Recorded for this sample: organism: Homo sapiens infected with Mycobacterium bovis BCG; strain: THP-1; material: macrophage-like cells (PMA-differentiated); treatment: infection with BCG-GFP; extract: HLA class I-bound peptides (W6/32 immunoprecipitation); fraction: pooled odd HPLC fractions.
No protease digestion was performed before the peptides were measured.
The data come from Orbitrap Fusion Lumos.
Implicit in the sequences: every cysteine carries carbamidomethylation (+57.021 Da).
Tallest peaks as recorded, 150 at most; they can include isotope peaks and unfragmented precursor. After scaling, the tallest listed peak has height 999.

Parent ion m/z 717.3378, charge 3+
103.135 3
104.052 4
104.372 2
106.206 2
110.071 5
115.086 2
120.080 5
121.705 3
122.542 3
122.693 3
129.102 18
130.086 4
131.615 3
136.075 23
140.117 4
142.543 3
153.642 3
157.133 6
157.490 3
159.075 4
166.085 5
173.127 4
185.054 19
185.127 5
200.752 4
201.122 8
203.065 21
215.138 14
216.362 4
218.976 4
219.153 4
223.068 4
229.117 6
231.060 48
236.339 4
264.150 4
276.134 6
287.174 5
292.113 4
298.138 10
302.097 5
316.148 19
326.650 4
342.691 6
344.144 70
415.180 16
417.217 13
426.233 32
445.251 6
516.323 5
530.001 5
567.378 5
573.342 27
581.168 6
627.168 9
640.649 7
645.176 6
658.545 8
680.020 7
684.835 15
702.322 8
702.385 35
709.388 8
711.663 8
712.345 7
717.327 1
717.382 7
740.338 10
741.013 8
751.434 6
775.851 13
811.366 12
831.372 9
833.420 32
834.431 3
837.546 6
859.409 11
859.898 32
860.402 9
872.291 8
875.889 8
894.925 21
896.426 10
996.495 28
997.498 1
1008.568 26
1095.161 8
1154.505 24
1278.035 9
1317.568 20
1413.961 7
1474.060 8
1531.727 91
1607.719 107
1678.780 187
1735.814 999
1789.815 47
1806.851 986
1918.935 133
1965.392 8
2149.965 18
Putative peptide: DDLAGFYRSEYMEGNVRK, probability 99%
Modifications: none
Molecular formula: C93H140N26O31S
Calculated mass: 2148.9899 Da
Error: +0.8 ppm
Explained intensity: 81%
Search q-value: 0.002
Measured neutral mass: 2148.992 Da
Residues the ladder does not order: R8-E10, N15-K18
Peak annotations:
y14	1735.814
y15	1806.851
y13	1678.780
y12	1531.727
b3	344.144
b2	231.060
y15-NH3	1789.815
y6	702.385
y7	833.420
y14-NH3^2	859.898
y8	996.495
y5	573.342
b10	1154.505
Imm-Y	136.075
y15-H2O^2	894.925
a2	203.065
b11	1317.568
a3	316.148
y1-H2O	129.102
b4	415.180
y11^2	684.835
y7^2	417.217
y14-H2O^2	859.409
y14-NH3^2 M+1	860.402
int DL-CO	201.122
prec-NH3^3	711.663
y16^3	640.649
int LA-CO	157.133
int AGF	276.134
y6-H2O^2	342.691
int DL	229.117
y5^2	287.174
y4	516.323
Imm-F	120.080
int LA	185.127
y1-NH3	130.086
Imm-M	104.052
y7 M+1	834.431
y8 M+1	997.498